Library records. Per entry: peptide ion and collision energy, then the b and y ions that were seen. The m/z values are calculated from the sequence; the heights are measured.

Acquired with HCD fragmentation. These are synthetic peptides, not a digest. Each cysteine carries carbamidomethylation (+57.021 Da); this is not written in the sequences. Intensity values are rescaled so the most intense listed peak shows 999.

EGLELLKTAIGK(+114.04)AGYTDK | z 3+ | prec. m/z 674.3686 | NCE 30
(147.11, 160) y1
(187.07, 320) b2
(262.14, 150) y2
(300.16, 210) b3
(363.19, 220) y3
(429.20, 140) b4
(448.73, 220) y7^2+
(477.24, 370) y8^2+
(526.25, 100) y4
(533.78, 180) y9^2+
(542.28, 110) b5
(569.30, 50) y10^2+
(583.27, 569) y5
(654.31, 999) y6
(683.87, 490) y12^2+
(740.41, 559) y13^2+
(796.95, 559) y14^2+
(861.48, 599) y15^2+
(884.51, 50) b8
(896.45, 190) y7
(918.02, 100) y16^2+
(946.53, 140) y17^2+
(953.47, 889) y8
(955.55, 210) b9
(1066.55, 170) y9
(1068.63, 110) b10
(1125.65, 50) b11
(1137.59, 100) y10
(1238.64, 130) y11

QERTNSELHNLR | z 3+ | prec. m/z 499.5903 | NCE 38
(175.12, 340) y1
(258.11, 30) b2
(270.16, 669) y4^2+
(288.20, 150) y2
(315.15, 30) b5^2+
(326.70, 120) y5^2+
(358.67, 40) b6^2+
(402.25, 719) y3
(434.74, 30) y7^2+
(515.26, 40) b4
(539.30, 999) y4
(548.26, 10) b9^2+
(620.33, 30) y10^2+
(629.30, 110) b5
(652.39, 360) y5
(684.85, 60) y11^2+
(716.33, 150) b6
(781.43, 70) y6
(845.37, 460) b7
(868.46, 50) y7
(958.46, 130) b8
(982.51, 20) y8

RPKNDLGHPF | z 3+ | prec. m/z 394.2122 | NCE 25
(166.09, 27) y1
(248.65, 40) b4^2+
(254.16, 122) b2
(263.14, 891) y2
(306.17, 175) b5^2+
(362.71, 40) b6^2+
(382.26, 135) b3
(400.20, 27) y3
(457.22, 216) y4
(459.75, 999) b8^2+
(464.24, 27) y8^2+
(496.30, 27) b4
(508.28, 27) b9^2+
(512.76, 13) y9^2+
(570.30, 108) y5
(611.33, 67) b5
(685.33, 54) y6
(781.43, 67) b7
(799.37, 13) y7

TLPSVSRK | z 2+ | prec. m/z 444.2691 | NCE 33
(147.11, 50) y1
(215.14, 140) b2
(288.68, 10) y5^2+
(337.20, 999) y6^2+
(390.25, 60) y3
(393.75, 10) y7^2+
(489.31, 170) y4
(576.35, 490) y5
(673.40, 929) y6

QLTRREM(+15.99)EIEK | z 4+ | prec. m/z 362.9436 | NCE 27
(147.11, 999) y1
(276.16, 590) y2
(343.20, 182) b3
(369.53, 45) y8^3+
(389.24, 204) y3
(391.87, 45) b9^3+
(392.72, 68) b6^2+
(403.21, 318) y9^3+
(434.89, 363) b10^3+
(440.90, 409) y10^3+
(466.24, 68) b7^2+
(518.28, 68) y4
(530.76, 386) b8^2+
(587.31, 45) b9^2+
(651.83, 68) b10^2+

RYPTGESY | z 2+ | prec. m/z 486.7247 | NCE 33
(182.08, 879) y1
(269.11, 519) y2
(320.17, 160) b2
(396.19, 10) b7^2+
(518.27, 180) b4
(575.29, 340) b5
(653.28, 20) y6
(704.34, 999) b6
(791.37, 370) b7

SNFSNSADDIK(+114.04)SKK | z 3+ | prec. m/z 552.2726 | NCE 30
(147.11, 90) y1
(202.08, 519) b2
(275.21, 20) y2
(349.15, 70) b3
(359.23, 40) y5^2+
(362.24, 70) y3
(416.75, 30) y6^2+
(474.26, 50) y7^2+
(509.78, 140) y8^2+
(553.30, 290) y9^2+
(604.38, 90) y4
(610.32, 609) y10^2+
(653.83, 839) y11^2+
(717.46, 50) y5
(727.37, 999) y12^2+
(784.39, 30) y13^2+
(832.49, 60) y6
(947.52, 140) y7
(1018.55, 110) y8
(1105.58, 90) y9
(1219.63, 20) y10

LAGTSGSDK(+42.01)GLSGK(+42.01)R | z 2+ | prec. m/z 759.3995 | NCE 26
(175.12, 210) y1
(185.13, 280) b2
(242.15, 140) b3
(343.20, 250) b4
(345.22, 60) y2
(402.25, 420) y3
(415.25, 20) y7^2+
(430.23, 70) b5
(487.25, 40) b6
(489.28, 819) y4
(516.28, 10) y9^2+
(544.79, 80) y10^2+
(574.28, 30) b7
(588.30, 250) y11^2+
(602.36, 180) y5
(638.83, 220) y12^2+
(659.38, 919) y6
(667.34, 999) y13^2+
(689.31, 130) b8
(702.86, 440) y14^2+
(829.49, 430) y7
(859.42, 100) b9
(916.44, 60) b10
(944.52, 350) y8
(1029.52, 90) b11
(1031.55, 370) y9
(1088.57, 819) y10
(1116.55, 60) b12
(1175.60, 869) y11
(1276.65, 80) y12
(1333.67, 290) y13
(1343.68, 40) b14
(1404.71, 40) y14

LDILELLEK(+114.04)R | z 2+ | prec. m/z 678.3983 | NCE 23
(175.12, 260) y1
(229.12, 130) b2
(342.20, 679) b3
(417.26, 410) y2
(451.26, 10) y6^2+
(455.29, 340) b4
(507.80, 170) y7^2+
(546.30, 859) y3
(564.34, 569) y8^2+
(584.33, 599) b5
(621.86, 250) y9^2+
(659.38, 979) y4
(697.41, 629) b6
(772.47, 829) y5
(810.50, 310) b7
(901.51, 999) y6
(939.54, 170) b8
(1014.59, 490) y7
(1127.68, 70) y8
(1181.68, 140) b9
(1242.71, 20) y9

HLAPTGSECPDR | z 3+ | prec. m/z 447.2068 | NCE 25
(175.12, 160) y1
(194.10, 110) y3^2+
(251.15, 130) b2
(260.65, 20) b5^2+
(274.12, 170) y4^2+
(290.15, 20) y2
(322.19, 250) b3
(332.67, 20) b7^2+
(338.64, 20) y5^2+
(382.16, 30) y6^2+
(387.20, 999) y3
(397.20, 70) b8^2+
(520.29, 140) b5
(547.23, 769) y4
(577.31, 310) b6
(664.34, 140) b7
(676.27, 250) y5
(763.30, 90) y6
(793.38, 200) b8
(820.33, 110) y7